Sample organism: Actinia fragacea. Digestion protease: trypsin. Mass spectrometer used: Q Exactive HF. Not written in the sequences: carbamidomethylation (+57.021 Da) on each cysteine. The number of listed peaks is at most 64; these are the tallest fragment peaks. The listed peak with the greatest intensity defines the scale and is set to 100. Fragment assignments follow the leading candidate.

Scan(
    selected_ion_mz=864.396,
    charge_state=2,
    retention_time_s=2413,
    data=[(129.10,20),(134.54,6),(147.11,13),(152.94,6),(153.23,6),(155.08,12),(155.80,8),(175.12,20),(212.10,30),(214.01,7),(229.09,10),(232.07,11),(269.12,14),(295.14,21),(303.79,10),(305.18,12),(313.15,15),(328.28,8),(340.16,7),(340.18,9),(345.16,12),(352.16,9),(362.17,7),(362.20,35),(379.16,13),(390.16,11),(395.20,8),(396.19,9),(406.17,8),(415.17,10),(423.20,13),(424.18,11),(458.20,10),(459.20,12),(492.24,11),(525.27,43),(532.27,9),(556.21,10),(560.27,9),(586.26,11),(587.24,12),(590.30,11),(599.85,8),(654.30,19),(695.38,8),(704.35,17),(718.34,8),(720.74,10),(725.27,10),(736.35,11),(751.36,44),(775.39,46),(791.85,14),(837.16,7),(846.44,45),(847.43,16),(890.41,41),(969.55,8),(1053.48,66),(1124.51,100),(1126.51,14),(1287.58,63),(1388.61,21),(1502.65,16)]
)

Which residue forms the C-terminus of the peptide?
R, arginine.

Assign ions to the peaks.
175.12 y1 +R | 590.30 y5 | 704.35 y6 +N | 775.39 y7 +A | 890.41 y8 +D | 1053.48 y9 +Y | 1124.51 y10 +A | 1287.58 y11 +Y | 1388.61 y12 +T | 1502.65 y13 +N | 340.16 b4 | 791.85 y14-NH3(2+) | 423.20 b5-H2O | 424.18 b5-NH3 | 586.26 b6-H2O | 587.24 b6-NH3 | 155.08 internal GP | 212.10 internal PN | 269.12 internal GPN | 295.14 internal PNT-H2O | 313.15 internal PNT | 379.16 internal NTY

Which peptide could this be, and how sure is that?
AGPNTYAYDANGNMIR
Assignment confidence: firm

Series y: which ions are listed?
y1, y5, y6, y7, y8, y9, y10, y11, y12 and y13.

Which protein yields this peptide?
Uncharacterized protein LOC116308774 (LOC116308774, A0A6P8JFN3, Actinia tenebrosa), residues 1490 to 1505.